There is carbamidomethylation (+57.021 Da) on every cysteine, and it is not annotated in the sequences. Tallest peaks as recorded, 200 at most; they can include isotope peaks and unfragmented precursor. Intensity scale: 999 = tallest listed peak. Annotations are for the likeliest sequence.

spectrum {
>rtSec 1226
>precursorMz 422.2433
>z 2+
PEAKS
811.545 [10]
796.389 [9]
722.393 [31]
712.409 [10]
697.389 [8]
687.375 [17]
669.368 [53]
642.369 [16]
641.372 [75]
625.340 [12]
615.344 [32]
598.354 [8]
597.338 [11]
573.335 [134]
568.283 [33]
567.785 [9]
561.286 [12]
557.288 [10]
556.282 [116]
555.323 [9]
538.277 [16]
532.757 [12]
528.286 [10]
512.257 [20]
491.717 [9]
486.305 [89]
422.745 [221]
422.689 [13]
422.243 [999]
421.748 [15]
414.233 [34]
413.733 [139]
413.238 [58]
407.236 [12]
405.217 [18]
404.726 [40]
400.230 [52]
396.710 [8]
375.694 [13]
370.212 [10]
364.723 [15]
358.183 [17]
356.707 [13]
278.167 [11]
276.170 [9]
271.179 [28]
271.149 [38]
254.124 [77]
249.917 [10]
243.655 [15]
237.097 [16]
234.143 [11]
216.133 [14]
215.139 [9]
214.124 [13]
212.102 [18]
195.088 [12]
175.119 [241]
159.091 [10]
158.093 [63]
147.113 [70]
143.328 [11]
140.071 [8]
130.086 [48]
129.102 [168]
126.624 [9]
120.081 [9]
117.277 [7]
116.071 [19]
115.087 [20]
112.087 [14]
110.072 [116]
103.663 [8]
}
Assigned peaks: 175.119 y1 +R, 486.305 y4 +PTI, 243.655 y4++, 573.335 y5 +S, 271.149 b2 +NR, 358.183 b3 +S, 556.282 b5 +PT, 669.368 b6 +I, 158.093 y1-NH3, 271.179 y2-NH3, 555.323 y5-H2O, 278.167 y5-H2O++, 712.409 y6-NH3, 356.707 y6-NH3++, 254.124 b2-NH3, 538.277 b5-H2O, 528.286 a5, 641.372 a6, 413.238 p-H2O++, 413.733 p-NH3++, 422.243 p++, 215.139 int TI, 112.087 imm R-NH3, 414.233 p-NH3++ isotope, 422.745 p++ isotope, 557.288 b5 isotope, 642.369 a6 isotope
Interpretation: NRSPTIR
Confidence: 75%

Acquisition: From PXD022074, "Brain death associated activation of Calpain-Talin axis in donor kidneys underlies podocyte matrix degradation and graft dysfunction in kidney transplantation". Sample origin: Homo sapiens. Digestion: trypsin. MS used: Q Exactive HF.